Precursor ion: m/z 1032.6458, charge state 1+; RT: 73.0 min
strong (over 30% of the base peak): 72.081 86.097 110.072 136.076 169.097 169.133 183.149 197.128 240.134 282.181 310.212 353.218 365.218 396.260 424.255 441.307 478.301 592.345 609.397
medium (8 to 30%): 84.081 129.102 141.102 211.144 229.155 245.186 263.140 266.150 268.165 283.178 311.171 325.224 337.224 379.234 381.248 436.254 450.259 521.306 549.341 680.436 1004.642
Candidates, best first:
1. APIAAPAPVLL, confident
Calculated monoisotopic mass: 1031.6379 Da
Error: +0.6 ppm
Intensity explained: 83%
Measured neutral mass: 1031.639 Da
Interpreted peaks: {"72.081": "Imm-V", "86.097": "Imm-L/I", "141.102": "a2", "169.097": "b2", "169.133": "int PV-CO", "183.149": "int PI-CO", "197.128": "int PV", "211.144": "int PI", "240.134": "int AAP", "245.186": "y2", "266.150": "int PAP", "268.165": "int APV", "282.181": "b3", "310.212": "int PVL", "311.171": "int AAPA", "325.224": "a4", "353.218": "b4", "365.218": "int PAPV", "381.248": "int APVL", "396.260": "a5", "424.255": "b5", "441.307": "y4", "478.301": "int PAPVL", "521.306": "b6", "592.345": "b7", "609.397": "y6", "680.436": "y7"}

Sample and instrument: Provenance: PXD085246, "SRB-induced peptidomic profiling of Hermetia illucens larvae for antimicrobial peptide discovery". The sample material stems from Hermetia illucens. Sample details: material: whole larvae; time: fifth-instar larvae, 24 h after challenge; treatment: untreated control; extract: 8 M urea lysate, ultrafiltration filtrate (peptides). Was there a digestion step? No, the peptides were measured without protease treatment. Fragmentation by HCD; spectra measured on Q Exactive HF-X.